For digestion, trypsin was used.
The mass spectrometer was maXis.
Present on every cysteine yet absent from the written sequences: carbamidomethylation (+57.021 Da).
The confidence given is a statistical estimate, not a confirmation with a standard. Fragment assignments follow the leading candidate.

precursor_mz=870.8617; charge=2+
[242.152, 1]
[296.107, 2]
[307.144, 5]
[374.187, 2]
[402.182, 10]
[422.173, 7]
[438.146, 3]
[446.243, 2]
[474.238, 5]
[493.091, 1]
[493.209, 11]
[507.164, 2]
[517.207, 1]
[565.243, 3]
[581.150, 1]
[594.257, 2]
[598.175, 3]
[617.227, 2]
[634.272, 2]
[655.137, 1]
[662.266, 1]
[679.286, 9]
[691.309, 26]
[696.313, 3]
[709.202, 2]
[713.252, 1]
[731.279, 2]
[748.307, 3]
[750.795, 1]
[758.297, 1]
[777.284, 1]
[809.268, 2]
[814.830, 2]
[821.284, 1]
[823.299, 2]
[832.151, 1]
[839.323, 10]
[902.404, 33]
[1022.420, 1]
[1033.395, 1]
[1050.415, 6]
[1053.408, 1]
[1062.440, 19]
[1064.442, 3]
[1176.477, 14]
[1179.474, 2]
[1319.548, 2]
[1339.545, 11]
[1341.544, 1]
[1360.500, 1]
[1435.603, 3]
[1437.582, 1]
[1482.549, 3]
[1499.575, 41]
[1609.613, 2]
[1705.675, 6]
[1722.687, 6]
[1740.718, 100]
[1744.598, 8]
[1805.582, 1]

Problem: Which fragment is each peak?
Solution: 1740.718 p; 1499.575 y12; 902.404 y8; 691.309 y6; 1062.440 y9; 1176.477 y10; 1339.545 y11; 493.209 y4; 402.182 b3; 839.323 b6; 679.286 b5; 422.173 y3; 1050.415 b8; 307.144 y2; 438.146 internal-CYN; 1482.549 y12-NH3; 565.243 b4; 598.175 internal-CYNC; 594.257 y5; 374.187 a3; 1609.613 y13-H2O; 1319.548 b11; 1033.395 b8-NH3; 662.266 b5-NH3; 1022.420 a8; 242.152 b2

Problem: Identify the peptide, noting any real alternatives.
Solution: LQCYNCPNPTADCK
Confidence: 99%
Alternatives: none

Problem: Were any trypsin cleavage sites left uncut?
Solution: The peptide contains none.

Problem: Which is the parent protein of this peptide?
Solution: CD59 glycoprotein (CD59, P13987), residues 26 to 39.